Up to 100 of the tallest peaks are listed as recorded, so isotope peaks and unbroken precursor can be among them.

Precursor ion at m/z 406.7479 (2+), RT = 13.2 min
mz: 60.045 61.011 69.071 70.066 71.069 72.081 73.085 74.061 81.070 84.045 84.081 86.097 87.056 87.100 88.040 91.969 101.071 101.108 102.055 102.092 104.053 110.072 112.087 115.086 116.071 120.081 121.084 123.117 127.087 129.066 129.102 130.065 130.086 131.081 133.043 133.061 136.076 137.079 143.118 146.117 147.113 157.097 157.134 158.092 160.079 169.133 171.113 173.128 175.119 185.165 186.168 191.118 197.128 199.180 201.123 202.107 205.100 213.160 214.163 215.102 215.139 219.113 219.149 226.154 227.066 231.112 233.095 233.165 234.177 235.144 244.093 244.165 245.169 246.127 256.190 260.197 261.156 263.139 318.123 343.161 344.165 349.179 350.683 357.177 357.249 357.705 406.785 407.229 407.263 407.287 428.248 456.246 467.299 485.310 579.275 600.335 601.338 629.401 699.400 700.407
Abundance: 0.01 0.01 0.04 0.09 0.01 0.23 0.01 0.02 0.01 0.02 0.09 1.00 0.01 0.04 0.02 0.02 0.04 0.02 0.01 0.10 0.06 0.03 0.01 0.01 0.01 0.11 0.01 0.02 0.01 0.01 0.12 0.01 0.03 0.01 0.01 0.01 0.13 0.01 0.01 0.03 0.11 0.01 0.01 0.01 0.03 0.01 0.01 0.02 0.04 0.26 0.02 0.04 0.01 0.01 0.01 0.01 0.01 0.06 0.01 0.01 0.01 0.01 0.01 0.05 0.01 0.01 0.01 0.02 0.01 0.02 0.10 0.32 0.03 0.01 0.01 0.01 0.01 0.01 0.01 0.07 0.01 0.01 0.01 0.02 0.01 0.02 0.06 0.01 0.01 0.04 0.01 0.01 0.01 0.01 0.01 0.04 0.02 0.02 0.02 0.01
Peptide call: IVDQIPK
Confidence: 95%
Alternatives: none
PTMs: none; Molecular formula: C37H65N9O11; Calculated monoisotopic mass: 811.4804 Da; Cleavages seen: 6 of 6
Annotation: 147.113 is y1 | 244.165 is y2 | 357.249 is y3 | 485.310 is y4 | 600.335 is y5 | 699.400 is y6 | 213.160 is b2 | 456.246 is b4 | 129.102 is y1-H2O | 130.086 is y1-NH3 | 226.154 is y2-H2O | 467.299 is y4-H2O | 185.165 is a2 | 428.248 is a4 | 215.102 is int VD | 244.093 is int DQ | 343.161 is int VDQ | 357.177 is int DQI | 70.066 is P immonium | 72.081 is V immonium | 84.045 is Q-NH3 immonium | 84.081 is K-NH3 immonium | 86.097 is L/I immonium | 88.040 is D immonium | 101.071 is Q immonium | 101.108 is K immonium | 71.069 is P immonium iso1 | 73.085 is V immonium iso1 | 87.100 is L/I immonium iso1 | 186.168 is a2 iso1 | 214.163 is b2 iso1 | 245.169 is y2 iso1 | 344.165 is int VDQ iso1 | 601.338 is y5 iso1 | 700.407 is y6 iso1

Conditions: Enzyme: trypsin. Fragment spectra were generated by HCD and measured on Q Exactive.